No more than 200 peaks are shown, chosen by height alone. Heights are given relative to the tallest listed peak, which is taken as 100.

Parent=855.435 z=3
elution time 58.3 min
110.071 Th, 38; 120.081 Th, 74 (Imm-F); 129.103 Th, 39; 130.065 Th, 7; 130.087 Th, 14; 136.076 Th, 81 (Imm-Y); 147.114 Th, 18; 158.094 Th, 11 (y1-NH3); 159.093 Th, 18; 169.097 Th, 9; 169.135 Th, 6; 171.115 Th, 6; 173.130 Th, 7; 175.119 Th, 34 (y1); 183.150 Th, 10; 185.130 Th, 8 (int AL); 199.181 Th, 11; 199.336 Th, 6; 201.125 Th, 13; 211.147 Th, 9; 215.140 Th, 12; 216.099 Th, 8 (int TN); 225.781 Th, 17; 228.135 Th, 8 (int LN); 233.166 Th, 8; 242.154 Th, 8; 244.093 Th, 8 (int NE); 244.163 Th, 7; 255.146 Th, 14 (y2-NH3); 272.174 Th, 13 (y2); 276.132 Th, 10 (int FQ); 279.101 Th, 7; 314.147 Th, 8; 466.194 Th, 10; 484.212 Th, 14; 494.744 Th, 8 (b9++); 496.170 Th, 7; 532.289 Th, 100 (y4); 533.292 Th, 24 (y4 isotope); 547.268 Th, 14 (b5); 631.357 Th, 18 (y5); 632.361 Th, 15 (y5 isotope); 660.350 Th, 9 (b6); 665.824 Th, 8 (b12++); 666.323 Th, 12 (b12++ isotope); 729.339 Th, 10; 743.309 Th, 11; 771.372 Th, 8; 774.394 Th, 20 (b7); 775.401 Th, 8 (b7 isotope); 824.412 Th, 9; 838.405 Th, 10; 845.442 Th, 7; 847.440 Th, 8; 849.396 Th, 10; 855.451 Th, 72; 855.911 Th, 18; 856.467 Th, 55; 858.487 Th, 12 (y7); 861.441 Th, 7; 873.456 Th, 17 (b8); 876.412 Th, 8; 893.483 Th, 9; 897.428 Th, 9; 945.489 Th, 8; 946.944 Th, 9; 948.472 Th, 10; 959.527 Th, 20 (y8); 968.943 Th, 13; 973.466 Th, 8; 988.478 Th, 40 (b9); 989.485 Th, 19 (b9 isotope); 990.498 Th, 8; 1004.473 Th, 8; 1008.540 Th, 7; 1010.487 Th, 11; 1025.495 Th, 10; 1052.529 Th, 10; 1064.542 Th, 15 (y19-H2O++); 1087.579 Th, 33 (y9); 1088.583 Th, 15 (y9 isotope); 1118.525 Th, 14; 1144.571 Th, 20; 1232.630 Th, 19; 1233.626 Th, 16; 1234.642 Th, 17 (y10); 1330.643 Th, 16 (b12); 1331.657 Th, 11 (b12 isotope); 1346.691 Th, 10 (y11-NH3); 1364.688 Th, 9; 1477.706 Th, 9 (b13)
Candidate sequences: {"RFDGALNVDVNEFQTNLVPYPR": "99%"}
PTMs: none | Chemical formula: C115H174N32O35 | Explained intensity: 50% | Backbone bonds with an ion: 13 of 21 | Observed mass: 2563.283 Da | Order not fixed by the main ion series: R1-A5, V10-E12, N16-L17, P19-Y20

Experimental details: The sample analysed here came from Triticum aestivum. Conditions of this sample: material: protoplasts; genotype: transient expression of TaSGT1-GFP; treatment: bait TaSGT1-GFP; time: 16 h after transfection; extract: immunoprecipitation eluate. The enzyme used for digestion was trypsin. Fragmentation | HCD.